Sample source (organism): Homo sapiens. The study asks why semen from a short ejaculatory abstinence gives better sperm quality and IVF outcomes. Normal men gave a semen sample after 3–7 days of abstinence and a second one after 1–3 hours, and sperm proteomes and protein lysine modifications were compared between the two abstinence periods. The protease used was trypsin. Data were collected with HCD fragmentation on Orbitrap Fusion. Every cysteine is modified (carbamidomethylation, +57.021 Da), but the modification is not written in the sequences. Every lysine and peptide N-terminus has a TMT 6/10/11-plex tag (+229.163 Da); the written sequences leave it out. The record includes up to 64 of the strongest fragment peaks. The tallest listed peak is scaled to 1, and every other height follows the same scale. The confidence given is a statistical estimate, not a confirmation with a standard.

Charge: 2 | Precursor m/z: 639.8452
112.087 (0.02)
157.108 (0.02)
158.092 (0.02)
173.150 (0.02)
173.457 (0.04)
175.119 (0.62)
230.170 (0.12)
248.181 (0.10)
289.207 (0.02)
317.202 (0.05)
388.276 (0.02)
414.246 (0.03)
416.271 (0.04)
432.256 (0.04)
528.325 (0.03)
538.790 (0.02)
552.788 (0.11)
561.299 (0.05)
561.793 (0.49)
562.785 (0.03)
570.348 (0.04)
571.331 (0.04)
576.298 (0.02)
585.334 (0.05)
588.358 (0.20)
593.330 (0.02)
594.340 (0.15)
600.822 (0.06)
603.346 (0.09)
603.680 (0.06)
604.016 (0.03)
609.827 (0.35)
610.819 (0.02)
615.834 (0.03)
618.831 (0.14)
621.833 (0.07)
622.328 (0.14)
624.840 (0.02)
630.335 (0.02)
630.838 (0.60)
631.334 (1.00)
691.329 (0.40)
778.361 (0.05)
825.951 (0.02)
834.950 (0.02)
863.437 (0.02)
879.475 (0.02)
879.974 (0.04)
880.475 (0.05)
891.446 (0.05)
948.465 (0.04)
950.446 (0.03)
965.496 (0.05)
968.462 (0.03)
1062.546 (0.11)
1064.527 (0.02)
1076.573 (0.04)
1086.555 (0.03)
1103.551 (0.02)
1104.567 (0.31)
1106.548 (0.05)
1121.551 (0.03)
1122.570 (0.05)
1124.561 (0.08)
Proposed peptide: SVCDSLGRR
Estimated confidence: near certain
Matched intensity: 59%
Cleavages seen: 8 of 8
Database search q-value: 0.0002
Precursor neutral mass: 1277.676 Da
Order taken from the database: none
Explained peaks:
imm R-NH3: 112.087
y1-H2O: 157.108
y1-NH3: 158.092
y1: 175.119
cleaved tag: 230.170
a1: 289.207
b1: 317.202
a2: 388.276
internal SLGR: 414.246
b2: 416.271
b8 2+: 552.788
y5-H2O: 570.348
y5-NH3: 571.331
b3: 576.298
y5: 588.358
p-H2O 2+: 630.838
p-NH3 2+: 631.334
b4: 691.329
b5: 778.361
b6: 891.446
b7: 948.465
a8: 1076.573
b8-H2O: 1086.555
b8: 1104.567